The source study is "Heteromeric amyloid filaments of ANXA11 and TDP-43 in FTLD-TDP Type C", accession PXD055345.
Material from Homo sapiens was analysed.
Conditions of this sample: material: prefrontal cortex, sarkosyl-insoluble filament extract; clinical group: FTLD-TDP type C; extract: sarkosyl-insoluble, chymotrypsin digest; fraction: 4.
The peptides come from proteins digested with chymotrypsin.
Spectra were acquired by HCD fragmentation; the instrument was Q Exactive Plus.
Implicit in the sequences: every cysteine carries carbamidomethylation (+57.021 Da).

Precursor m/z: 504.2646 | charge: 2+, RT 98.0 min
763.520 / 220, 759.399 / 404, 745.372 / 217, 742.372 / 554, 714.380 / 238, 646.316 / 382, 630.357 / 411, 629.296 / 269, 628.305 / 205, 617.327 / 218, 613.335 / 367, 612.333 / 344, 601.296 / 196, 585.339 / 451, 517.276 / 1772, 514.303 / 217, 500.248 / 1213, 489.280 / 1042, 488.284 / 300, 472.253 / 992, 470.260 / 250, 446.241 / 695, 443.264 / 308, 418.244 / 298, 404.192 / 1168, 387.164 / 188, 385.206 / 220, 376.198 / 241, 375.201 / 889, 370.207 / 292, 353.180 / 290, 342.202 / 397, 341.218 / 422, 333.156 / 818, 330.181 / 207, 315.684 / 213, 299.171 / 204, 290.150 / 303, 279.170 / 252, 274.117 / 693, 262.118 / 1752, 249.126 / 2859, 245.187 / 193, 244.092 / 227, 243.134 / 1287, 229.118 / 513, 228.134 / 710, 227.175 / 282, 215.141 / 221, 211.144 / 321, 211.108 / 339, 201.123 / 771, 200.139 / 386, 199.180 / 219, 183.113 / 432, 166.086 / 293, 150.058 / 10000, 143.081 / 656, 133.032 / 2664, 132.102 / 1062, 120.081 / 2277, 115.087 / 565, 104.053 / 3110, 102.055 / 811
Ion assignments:
y1: 150.058
y2: 249.126
b2: 143.081
b3: 290.150
b4: 404.192
b5: 517.276
b6: 630.357
b7: 759.399
b4-17: 387.164
b5-17: 500.248
b6-17: 613.335
b7-17: 742.372
a2: 115.087
a4: 376.198
a5: 489.280
int(II-28): 199.180
int(NI-28): 200.139
int(EV-28): 201.123
int(EV-18): 211.108
int(II): 227.175
int(NI): 228.134
int(EV): 229.118
int(IE): 243.134
int(FN): 262.118
int(AFN): 333.156
int(NII): 341.218
int(IEV): 342.202
int(FNI): 375.201
int(AFNI): 446.241
int(NIIE): 470.260
int(FNII): 488.284
imm E: 102.055
imm M: 104.053
imm F: 120.081
Best candidate: AAFNIIEVM
Conf.: 99%
Formula: C46H74N10O13S; Calculated mass: 1006.5158 Da; Mass error: -1.1 ppm; Intensity explained: 75%; Backbone bonds with an ion: 7 of 8; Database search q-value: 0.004; Protein: AP-3 complex subunit delta-1 (AP3D1, O14617); Position in protein: 75-83; Observed mass: 1006.515 Da; Specificity: one end was not made by the enzyme